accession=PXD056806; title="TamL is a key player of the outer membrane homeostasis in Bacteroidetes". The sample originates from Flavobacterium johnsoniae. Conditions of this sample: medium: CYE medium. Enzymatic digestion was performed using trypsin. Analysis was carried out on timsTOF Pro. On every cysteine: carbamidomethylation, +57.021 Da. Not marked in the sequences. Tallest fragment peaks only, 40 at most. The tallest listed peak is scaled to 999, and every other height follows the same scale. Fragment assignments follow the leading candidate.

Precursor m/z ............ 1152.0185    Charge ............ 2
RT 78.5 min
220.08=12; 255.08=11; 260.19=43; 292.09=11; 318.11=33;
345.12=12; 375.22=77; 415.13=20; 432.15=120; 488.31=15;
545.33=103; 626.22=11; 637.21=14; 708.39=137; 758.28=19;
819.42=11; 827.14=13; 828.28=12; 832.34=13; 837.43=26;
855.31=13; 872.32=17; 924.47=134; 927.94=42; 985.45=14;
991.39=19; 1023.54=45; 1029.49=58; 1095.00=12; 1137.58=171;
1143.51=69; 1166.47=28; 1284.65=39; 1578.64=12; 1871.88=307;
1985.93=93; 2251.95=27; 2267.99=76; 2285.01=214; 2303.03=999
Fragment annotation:
260.19: y2 +LK
375.22: y3 +D
488.31: y4 +L
545.33: y5 +G
708.39: y6 +Y
837.43: y7 +E
924.47: y8 +S
1023.54: y9 +V
1137.58: y10 +N
1284.65: y11 +F
1871.88: y16
1985.93: y17 +N
318.11: b3 +DMA
432.15: b4 +N
758.28: b7 +PND
872.32: b8 +N
1166.47: b10 +FF
819.42: y7-H2O
927.94: y16-NH3++
415.13: b4-NH3
626.22: b6-NH3
1578.64: b14-NH3
1143.51: precursor-NH3++
2303.03: precursor
Candidate: DMANPNDNFFNVSEYGLDLK
Chance of being right: 0.99
Alternatives: none
Mods: none | Molecular formula: C101H147N25O35S | Matched intensity: 83% | Bond coverage: 14 of 19 | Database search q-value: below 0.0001 | Observed mass: 2302.022 Da